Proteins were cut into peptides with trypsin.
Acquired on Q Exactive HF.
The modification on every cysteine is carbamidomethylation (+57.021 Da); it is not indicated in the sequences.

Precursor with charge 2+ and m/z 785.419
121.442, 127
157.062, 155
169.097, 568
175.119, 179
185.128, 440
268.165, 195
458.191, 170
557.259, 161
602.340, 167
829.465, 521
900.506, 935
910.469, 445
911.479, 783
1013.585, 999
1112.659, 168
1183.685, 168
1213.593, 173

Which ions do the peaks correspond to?
  175.119 y1+
  602.340 y5+
  829.465 y7+
  900.506 y8+
  1013.585 y9+
  1112.659 y10+
  1183.685 y11+
  458.191 b5+
  557.259 b6+
  157.062 b2-H2O+
  169.097 int. PA
  185.128 int. LA
  268.165 int. PAV

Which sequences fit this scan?
SSDPAVLAQVANNKR (confidence 0.98)